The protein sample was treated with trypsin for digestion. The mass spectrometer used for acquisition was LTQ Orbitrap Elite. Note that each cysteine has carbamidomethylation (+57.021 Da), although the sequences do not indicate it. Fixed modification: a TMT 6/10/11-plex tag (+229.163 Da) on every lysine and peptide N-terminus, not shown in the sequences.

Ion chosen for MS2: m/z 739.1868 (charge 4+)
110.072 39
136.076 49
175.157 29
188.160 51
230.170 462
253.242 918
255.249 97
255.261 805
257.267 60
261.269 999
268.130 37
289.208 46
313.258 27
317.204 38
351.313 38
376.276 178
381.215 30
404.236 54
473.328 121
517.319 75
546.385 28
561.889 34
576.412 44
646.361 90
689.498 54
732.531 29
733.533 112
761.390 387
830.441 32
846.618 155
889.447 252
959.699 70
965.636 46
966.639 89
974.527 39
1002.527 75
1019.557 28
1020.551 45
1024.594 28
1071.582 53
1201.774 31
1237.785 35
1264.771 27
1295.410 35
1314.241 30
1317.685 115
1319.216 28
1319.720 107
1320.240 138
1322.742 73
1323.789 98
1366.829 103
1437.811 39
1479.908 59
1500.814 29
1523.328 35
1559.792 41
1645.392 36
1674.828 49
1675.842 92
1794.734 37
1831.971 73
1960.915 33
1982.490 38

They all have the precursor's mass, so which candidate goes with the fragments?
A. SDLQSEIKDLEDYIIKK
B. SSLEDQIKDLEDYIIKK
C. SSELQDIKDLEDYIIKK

B (SSLEDQIKDLEDYIIKK). Per candidate, the matched b and y ions number 12 for A, 16 for B and 14 for C.

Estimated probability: 99%
Ion assignments:
immonium Y: 136.076
whole tag: 230.170
a1: 289.208
b1: 317.204
y1: 376.276
b2: 404.236
b3: 517.319
y5++: 561.889
b4: 646.361
y2: 733.533
b5: 761.390
y3: 846.618
b6: 889.447
y4: 959.699
b7: 1002.527
y6: 1237.785
y7: 1366.829
y8: 1479.908
b12: 1831.971